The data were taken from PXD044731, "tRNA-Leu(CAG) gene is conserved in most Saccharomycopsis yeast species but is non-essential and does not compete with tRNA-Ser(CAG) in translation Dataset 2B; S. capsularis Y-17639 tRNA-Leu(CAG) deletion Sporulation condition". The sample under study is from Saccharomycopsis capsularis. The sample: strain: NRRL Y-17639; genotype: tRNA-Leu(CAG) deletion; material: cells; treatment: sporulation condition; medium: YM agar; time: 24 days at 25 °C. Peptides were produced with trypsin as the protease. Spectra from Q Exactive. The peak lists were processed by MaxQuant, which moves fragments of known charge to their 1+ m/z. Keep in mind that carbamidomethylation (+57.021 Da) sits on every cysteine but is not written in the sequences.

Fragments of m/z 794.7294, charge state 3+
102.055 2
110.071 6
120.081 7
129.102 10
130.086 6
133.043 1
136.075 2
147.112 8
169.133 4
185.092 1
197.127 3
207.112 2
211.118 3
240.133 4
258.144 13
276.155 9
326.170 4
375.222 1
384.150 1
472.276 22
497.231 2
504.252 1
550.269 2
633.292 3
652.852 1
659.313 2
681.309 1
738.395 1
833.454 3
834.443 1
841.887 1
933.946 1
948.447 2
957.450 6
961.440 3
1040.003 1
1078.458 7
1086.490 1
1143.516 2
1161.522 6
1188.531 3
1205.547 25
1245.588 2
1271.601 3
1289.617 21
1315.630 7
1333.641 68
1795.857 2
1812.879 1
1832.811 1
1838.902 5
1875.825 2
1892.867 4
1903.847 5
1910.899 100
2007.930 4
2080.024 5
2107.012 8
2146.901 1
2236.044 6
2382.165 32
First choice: ARFEELCGDLFRSTLDPVEK
Confidence: 90%
Modifications: only the fixed ones
Calculated monoisotopic mass: 2381.1685 Da
Precursor mass error: -0.9 ppm
Intensity explained: 57%
Cleavages seen: 9 of 19
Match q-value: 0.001
Identified fragments: 102.055 immonium E | 120.081 immonium F | 129.102 y1-H2O | 130.086 y1-NH3 | 133.043 immonium C(cam) | 147.112 y1 | 169.133 int(PV-CO) | 197.127 int(PV) | 211.118 b2-NH3 | 258.144 y2-H2O | 276.155 y2 | 326.170 int(LDP) | 375.222 y3 | 472.276 y4 | 504.252 b4 | 633.292 b5 | 652.852 y11^2 | 841.887 b14^2 | 1078.458 b9 | 1795.857 b15 | 1892.867 b16-H2O | 1910.899 b16 | 2007.930 b17 | 2107.012 b18 | 2236.044 b19 | 2382.165 prec